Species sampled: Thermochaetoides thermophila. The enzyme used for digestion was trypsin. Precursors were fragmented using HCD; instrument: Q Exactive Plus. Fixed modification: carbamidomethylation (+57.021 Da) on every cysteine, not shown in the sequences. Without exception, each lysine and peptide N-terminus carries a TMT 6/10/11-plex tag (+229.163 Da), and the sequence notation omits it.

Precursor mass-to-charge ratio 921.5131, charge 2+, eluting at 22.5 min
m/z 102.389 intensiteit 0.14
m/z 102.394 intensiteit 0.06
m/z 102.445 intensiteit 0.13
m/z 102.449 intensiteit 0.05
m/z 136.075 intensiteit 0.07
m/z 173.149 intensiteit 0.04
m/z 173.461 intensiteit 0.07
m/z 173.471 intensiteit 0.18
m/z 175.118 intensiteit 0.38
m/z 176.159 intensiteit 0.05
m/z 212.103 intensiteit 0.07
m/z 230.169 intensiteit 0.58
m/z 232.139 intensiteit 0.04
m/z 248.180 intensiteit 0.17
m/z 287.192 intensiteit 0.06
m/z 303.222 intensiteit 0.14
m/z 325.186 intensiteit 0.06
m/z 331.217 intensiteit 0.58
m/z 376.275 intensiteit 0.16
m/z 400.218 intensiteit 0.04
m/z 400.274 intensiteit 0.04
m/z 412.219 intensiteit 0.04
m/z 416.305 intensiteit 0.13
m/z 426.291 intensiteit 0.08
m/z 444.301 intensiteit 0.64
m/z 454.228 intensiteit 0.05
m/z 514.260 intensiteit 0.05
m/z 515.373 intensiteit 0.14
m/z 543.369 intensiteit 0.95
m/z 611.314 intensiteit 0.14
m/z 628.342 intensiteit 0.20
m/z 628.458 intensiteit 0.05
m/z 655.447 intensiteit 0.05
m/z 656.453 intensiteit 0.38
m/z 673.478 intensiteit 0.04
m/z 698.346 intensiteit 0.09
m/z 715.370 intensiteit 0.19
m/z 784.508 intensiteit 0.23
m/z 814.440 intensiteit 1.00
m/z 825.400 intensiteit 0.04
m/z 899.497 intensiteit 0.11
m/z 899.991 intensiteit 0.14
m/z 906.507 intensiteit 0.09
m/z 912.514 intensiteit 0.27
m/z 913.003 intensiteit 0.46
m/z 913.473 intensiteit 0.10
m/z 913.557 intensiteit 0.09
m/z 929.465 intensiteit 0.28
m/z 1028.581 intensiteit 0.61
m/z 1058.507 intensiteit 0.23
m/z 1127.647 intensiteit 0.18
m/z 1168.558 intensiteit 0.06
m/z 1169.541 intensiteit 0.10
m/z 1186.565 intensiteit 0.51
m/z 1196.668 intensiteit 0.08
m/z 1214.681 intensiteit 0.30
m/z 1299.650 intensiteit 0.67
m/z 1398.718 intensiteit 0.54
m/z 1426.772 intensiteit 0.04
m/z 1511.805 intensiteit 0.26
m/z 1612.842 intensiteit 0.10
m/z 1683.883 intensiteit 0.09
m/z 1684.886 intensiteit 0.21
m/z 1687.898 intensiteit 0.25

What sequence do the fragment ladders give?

A precursor at m/z 921.5131 with charge 2+ means a neutral mass of 1841.012 Da.

Here is the y series, read from the C-terminus and starting from water plus a proton (19.018):
y1 175.118: +156.100 = R
y(n) 628.342: +453.224 = unidentified residues
y(n) 715.370: +87.028 = S
y(n) 814.440: +99.070 = V
y(n) 929.465: +115.025 = D
y(n) 1058.507: +129.042 = E
y(n) 1186.565: +128.058 = Q
y(n) 1299.650: +113.085 = L/I
y(n) 1398.718: +99.068 = V
y(n) 1511.805: +113.087 = L/I
Between the last y ion and the whole peptide (MH+): 330.21 = T with the terminal +229.16

b series (read from the N-terminus; start 1.007, a proton):
b1 331.217: +330.210 = T with the terminal +229.16
b2 444.301: +113.084 = L/I
b3 543.369: +99.068 = V
b4 656.453: +113.084 = L/I
b5 784.508: +128.055 = Q
b6 913.557: +129.049 = E
b7 1028.581: +115.024 = D
b8 1127.647: +99.066 = V
b9 1214.681: +87.034 = S

These singly charged ions give only part of the sequence: TLVLQEDVS<gap 453.224>R. Leu and Ile weigh the same, so both are written L.

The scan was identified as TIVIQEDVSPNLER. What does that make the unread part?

The gap of 453.224 is PNLE, calculated 453.222.
The whole peptide comes to 1841.010 Da, against 1841.012 measured.

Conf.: 0.99
Peak annotations: 175.118 y1, 212.103 int(PN), 230.169 intact tag, 303.222 a1, 325.186 int(PNL), 331.217 b1, 400.218 y3-NH3, 412.219 int(SPNL), 416.305 a2, 426.291 b2-H2O, 444.301 b2, 454.228 int(PNLE), 514.260 y4-NH3, 515.373 a3, 543.369 b3, 611.314 y5-NH3, 628.342 y5, 628.458 a4, 656.453 b4, 698.346 y6-NH3, 715.370 y6, 784.508 b5, 814.440 y7, 913.003 precursor-NH3^2+, 913.557 b6, 929.465 y8, 1028.581 b7, 1058.507 y9, 1127.647 b8, 1168.558 y10-H2O, 1169.541 y10-NH3, 1186.565 y10, 1196.668 b9-H2O, 1214.681 b9, 1299.650 y11, 1398.718 y12, 1511.805 y13